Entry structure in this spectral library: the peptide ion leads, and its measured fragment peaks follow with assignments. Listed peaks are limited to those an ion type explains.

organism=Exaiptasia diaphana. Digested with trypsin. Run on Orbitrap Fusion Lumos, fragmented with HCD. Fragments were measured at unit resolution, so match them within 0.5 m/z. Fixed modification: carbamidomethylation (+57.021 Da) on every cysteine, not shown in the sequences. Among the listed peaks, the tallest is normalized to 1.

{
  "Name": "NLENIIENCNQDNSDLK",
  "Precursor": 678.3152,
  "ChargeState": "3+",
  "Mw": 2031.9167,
  "ions": [[933.38,0.42,"y_8"],[819.26,0.27,"y_7"],[802.34,0.29,"y_7-NH3"],[691.29,0.41,"y_6"],[584.27,0.38,"b_5"],[567.24,0.32,"b_5-NH3"],[566.27,0.29,"b_5-H2O"],[471.21,0.32,"b_4"],[357.11,0.39,"b_3"],[339.22,0.28,"b_3-H2O"],[260.05,0.33,"y_2"],[228.11,0.51,"b_2"],[200.10,0.67,"a_2"],[147.09,0.48,"y_1"],[129.04,1.00,"y_1-H2O"]]
}
P(correct): 0.99

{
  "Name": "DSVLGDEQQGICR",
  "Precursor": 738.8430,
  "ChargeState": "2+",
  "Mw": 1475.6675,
  "ions": [[1176.43,0.20,"y_10+i"],[1175.44,0.33,"y_10"],[1063.31,0.58,"y_9+i"],[1062.34,1.00,"y_9"],[1045.32,0.11,"y_9-NH3"],[1006.18,0.17,"y_8+i"],[1005.30,0.23,"y_8"],[890.25,0.22,"y_7"],[762.37,0.10,"y_6+i"],[761.30,0.24,"y_6"],[633.27,0.19,"y_5"],[588.24,0.16,"y_10^2"],[505.20,0.23,"y_4"],[335.06,0.17,"y_2"],[302.12,0.32,"b_3"],[284.11,0.58,"b_3-H2O"],[203.09,0.12,"b_2"],[185.05,0.11,"b_2-H2O"],[175.03,0.27,"y_1 or a_2"]]
}
P(correct): 0.99

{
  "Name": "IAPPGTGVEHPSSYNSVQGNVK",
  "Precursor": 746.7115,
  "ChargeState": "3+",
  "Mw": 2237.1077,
  "ions": [[1280.45,0.09,"y_12+i"],[1279.48,0.13,"y_12"],[1183.44,0.08,"y_11+i"],[1182.45,0.13,"y_11"],[1095.44,0.13,"y_10"],[1027.56,0.30,"y_20^2"],[1008.49,0.07,"y_9"],[978.73,0.48,"y_19^2"],[969.99,0.08,"y_19-H2O^2"],[930.55,0.19,"y_18^2"],[921.61,0.07,"y_18-H2O^2"],[902.22,0.09,"y_17^2 or b_18-H2O^2"],[846.35,0.08,"y_8+i"],[845.28,0.14,"y_8"],[731.35,0.16,"y_7"],[697.37,0.11,"b_14^2"],[685.45,1.00,"y_20^3"],[653.17,0.25,"y_19^3"],[644.28,0.10,"y_6"],[640.43,0.37,"y_12^2"],[592.05,0.07,"y_11^2"],[480.21,0.11,"b_10^2"],[417.20,0.13,"y_4"],[185.07,0.19,"b_2"],[157.12,0.14,"a_2"],[147.05,0.09,"y_1"],[129.08,0.19,"y_1-H2O"]]
}
P(correct): 0.99